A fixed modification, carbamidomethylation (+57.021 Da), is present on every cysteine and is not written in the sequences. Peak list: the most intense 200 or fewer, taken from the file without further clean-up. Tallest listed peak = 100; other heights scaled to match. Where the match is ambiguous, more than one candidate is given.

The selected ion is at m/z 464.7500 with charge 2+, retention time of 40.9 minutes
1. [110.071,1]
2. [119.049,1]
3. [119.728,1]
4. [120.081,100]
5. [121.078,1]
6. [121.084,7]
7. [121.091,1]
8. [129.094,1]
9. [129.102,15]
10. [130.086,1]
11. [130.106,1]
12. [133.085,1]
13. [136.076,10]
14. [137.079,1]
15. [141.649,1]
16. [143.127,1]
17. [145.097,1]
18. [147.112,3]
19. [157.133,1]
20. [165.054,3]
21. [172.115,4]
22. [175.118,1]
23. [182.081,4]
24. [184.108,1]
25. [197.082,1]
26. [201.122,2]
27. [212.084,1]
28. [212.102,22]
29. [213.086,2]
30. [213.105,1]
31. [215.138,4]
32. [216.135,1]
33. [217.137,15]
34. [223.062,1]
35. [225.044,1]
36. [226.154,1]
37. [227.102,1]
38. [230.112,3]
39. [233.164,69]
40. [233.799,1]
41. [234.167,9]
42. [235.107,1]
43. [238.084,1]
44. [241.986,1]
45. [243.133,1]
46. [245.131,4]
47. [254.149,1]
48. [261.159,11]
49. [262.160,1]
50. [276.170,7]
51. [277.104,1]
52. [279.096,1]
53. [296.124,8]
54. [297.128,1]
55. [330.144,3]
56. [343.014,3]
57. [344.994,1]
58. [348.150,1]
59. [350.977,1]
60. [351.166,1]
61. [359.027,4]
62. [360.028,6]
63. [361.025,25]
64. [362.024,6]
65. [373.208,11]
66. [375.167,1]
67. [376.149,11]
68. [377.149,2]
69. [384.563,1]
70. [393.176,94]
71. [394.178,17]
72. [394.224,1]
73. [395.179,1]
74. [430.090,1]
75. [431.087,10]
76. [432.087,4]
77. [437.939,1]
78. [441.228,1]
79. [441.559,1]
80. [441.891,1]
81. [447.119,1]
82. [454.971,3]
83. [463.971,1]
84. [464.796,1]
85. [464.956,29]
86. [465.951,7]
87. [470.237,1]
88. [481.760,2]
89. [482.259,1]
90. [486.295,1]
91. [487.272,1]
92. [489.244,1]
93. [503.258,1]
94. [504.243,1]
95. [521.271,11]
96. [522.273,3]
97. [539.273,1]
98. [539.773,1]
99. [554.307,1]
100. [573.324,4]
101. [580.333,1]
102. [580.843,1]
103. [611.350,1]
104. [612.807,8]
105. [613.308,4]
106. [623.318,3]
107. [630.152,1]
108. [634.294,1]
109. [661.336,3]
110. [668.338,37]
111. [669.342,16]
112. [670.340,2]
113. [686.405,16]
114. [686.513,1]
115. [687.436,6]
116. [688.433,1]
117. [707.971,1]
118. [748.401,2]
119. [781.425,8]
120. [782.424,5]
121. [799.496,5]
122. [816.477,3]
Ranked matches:
1) FLFKPNY	high
Mods: none
Formula: C48H65N9O10
Precursor mass error: +0.0 ppm
Explained intensity: 63%
Bond coverage: 6 of 6
Protein match: Inactive peptidyl-prolyl cis-trans isomerase FKBP6 (FKBP6, O75344)
Precursor neutral mass: 927.485 Da
Stretches of unproven order: none
Identified fragments:
- F immonium, 120.081
- F immonium+i, 121.084
- Y immonium, 136.076
- Y immonium+i, 137.079
- y1, 182.081
- int PN-CO, 184.108
- int PN, 212.102
- int PN+i, 213.105
- int KP, 226.154
- a2, 233.164
- a2+i, 234.167
- b2, 261.159
- b2+i, 262.160
- int FK, 276.170
- y2-NH3, 279.096
- y2, 296.124
- y2+i, 297.128
- y3-H2O, 375.167
- y3-NH3, 376.149
- y3-NH3+i, 377.149
- y3, 393.176
- y3+i, 394.178
- y3+2i, 395.179
- y4-H2O, 503.258
- y4-NH3, 504.243
- y4, 521.271
- y4+i, 522.273
- y5, 668.338
- y5+i, 669.342
- y5+2i, 670.340
- y6, 781.425
- y6+i, 782.424

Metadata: This one is from Homo sapiens. The fragments were produced by HCD.